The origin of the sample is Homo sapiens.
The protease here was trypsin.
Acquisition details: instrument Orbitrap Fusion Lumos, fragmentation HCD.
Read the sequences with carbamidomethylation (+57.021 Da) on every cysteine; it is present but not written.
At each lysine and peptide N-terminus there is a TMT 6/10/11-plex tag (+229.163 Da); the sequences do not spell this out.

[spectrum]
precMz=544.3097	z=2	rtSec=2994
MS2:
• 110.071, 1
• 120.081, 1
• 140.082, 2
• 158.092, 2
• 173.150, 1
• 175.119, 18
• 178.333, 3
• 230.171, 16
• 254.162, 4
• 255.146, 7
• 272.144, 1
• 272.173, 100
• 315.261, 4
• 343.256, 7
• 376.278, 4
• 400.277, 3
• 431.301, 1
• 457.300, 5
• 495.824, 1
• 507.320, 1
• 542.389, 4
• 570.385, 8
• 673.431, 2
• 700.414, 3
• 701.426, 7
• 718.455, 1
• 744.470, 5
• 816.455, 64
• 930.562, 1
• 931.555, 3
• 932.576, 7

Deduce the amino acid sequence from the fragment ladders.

Neutral precursor mass: 1086.605 Da, from m/z 544.3097 at charge 2+.

b ladder (N-terminus first), start = proton (1.007):
b1 343.256: +342.249 = L/I with the terminal +229.16
b2 400.277: +57.021 = G
b3 457.300: +57.023 = G
b4 570.385: +113.085 = L/I
b5 701.426: +131.041 = M
b6 816.455: +115.029 = D
The whole peptide (MH+ - H2O) lies 253.15 above the last b ion, matching maybe P + R; order not shown

Putting the steps together: LGGLMD<253.15>. This is not a full sequence. I and L are not distinguished.

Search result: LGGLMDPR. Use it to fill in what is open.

- PR: calculated 253.154, observed 253.15
Calculated mass 1086.606 Da; observed 1086.605 Da.

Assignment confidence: near certain, 99%
What each peak is: 175.119 -> y1 +R; 272.173 -> y2 +P; 343.256 -> b1 +L; 400.277 -> b2 +G; 457.300 -> b3 +G; 570.385 -> b4 +L; 701.426 -> b5 +M; 816.455 -> b6 +D; 158.092 -> y1-17; 254.162 -> y2-18; 255.146 -> y2-17; 315.261 -> a1; 542.389 -> a4; 673.431 -> a5; 230.171 -> whole tag